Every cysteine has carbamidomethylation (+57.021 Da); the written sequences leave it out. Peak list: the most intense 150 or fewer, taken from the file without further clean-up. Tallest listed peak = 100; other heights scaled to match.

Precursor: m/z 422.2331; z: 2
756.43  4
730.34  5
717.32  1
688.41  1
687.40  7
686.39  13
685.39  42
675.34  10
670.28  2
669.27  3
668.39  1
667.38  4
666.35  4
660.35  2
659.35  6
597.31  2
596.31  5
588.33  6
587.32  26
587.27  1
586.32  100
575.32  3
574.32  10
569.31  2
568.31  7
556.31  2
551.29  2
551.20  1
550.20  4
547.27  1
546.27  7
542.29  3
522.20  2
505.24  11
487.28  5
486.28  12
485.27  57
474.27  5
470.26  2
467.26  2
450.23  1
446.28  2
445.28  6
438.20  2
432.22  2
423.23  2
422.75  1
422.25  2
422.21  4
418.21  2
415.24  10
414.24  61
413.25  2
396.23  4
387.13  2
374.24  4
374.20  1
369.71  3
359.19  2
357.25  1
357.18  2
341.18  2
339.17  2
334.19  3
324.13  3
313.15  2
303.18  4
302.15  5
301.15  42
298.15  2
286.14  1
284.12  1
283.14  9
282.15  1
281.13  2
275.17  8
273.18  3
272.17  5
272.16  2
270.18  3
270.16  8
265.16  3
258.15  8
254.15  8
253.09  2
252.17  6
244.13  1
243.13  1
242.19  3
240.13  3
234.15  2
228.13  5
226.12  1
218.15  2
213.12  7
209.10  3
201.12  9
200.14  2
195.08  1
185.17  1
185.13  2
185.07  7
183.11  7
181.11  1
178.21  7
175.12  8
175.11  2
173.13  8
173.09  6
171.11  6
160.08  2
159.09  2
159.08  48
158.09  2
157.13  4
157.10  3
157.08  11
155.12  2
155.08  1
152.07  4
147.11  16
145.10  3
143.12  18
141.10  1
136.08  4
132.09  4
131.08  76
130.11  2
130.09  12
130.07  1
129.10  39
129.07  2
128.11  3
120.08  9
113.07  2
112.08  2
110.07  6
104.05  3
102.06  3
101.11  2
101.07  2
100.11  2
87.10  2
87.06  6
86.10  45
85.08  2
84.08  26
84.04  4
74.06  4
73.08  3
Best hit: GN(deam)KIAPN(deam)K
Reliability: near certain
Mods: deamidation on N2 and deamidation on N7; Elemental formula: C36H62N10O13; Error: +2.2 ppm; Measured neutral mass: 842.452 Da; Residues the ladder does not order: G1-K3, P6-N7
Identified fragments: 84.08 -> imm(K-NH3) | 85.08 -> imm(K-NH3) 13C | 86.10 -> imm(L/I) | 87.10 -> imm(L/I) 13C | 101.11 -> imm(K) | 129.10 -> y_1-H2O | 130.09 -> y_1-NH3 | 130.11 -> y_1-H2O 13C | 147.11 -> y_1 | 244.13 -> y_2-H2O | 272.16 -> y_5 2+ | 283.14 -> b_3-H2O | 284.12 -> b_3-NH3 | 301.15 -> b_3 | 302.15 -> b_3 13C | 341.18 -> y_3-H2O | 359.19 -> y_3 | 396.23 -> b_4-H2O | 414.24 -> b_4 | 415.24 -> b_4 13C | 467.26 -> b_5-H2O | 485.27 -> b_5 | 486.28 -> b_5 13C | 487.28 -> b_5 13C2

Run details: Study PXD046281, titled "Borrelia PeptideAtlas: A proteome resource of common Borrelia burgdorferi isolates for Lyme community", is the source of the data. organism=Borreliella burgdorferi. Recorded for this sample: run type: fraction series; strain: B31-5A4; extract: total proteome, high pH reversed-phase fractionation; fraction: fraction 10.